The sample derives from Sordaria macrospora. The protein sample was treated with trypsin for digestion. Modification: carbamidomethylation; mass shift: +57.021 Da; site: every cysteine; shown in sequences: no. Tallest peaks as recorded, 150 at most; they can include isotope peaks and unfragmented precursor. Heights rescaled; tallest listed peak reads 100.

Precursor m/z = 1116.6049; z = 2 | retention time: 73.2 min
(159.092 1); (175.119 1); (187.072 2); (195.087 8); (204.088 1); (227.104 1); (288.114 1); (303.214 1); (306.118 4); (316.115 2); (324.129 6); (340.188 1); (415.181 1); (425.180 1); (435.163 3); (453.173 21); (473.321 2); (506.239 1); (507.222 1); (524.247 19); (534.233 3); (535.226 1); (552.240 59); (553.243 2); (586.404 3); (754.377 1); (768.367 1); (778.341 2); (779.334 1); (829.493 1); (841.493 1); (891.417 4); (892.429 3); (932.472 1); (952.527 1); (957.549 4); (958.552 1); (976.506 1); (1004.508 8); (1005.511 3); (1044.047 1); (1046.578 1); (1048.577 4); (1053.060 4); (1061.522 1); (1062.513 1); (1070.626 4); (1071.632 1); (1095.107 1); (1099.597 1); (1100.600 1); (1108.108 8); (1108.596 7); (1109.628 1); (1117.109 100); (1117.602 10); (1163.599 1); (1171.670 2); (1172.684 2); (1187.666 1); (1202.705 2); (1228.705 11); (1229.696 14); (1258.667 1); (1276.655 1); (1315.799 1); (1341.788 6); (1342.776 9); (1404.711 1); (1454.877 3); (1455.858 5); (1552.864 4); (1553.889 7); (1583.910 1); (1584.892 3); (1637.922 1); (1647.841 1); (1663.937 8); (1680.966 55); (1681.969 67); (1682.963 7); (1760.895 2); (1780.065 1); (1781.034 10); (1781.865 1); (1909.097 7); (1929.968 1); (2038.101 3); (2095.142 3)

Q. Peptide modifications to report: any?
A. No, there is none to report.

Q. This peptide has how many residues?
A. It has 20 residues.

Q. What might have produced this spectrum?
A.
  HGEEVPELLGTIQNELGIRK, confident

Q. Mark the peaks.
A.
- internal GE, 187.072
- b2, 195.087
- internal PE, 227.104
- y2, 303.214
- b3-H2O, 306.118
- internal GEE, 316.115
- b3, 324.129
- internal PEL, 340.188
- internal GEEV, 415.181
- a4, 425.180
- b4-H2O, 435.163
- b4, 453.173
- y4, 473.321
- a5, 524.247
- b5-H2O, 534.233
- b5, 552.240
- b5 isotope, 553.243
- y5, 586.404
- b7, 778.341
- y7, 829.493
- b8, 891.417
- y8, 957.549
- y8 isotope, 958.552
- a9, 976.506
- b9, 1004.508
- b9 isotope, 1005.511
- b10, 1061.522
- y9, 1070.626
- y9 isotope, 1071.632
- parent-NH3^2+, 1108.108
- y10, 1171.670
- y10 isotope, 1172.684
- y11, 1228.705
- y12, 1341.788
- y13, 1454.877
- y14, 1583.910
- y15-NH3, 1663.937
- y15, 1680.966
- y15 isotope, 1681.969
- y15 2nd isotope, 1682.963
- y16, 1780.065
- y17, 1909.097
- b18, 1929.968
- y18, 2038.101
- y19, 2095.142

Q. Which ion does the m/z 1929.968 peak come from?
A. Assignment for m/z 1929.968: b18, i.e. the first 18 residues (HGEEVPELLGTIQNELGI), charge 1+.

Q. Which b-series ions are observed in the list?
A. b2, b3, b4, b5, b7, b8, b9, b10 and b18.

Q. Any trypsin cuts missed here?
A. 1; cleavage was missed after R19.

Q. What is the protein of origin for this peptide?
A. Formate dehydrogenase (SMACR_02657, A0A8S9A2M9), residues 87 to 106.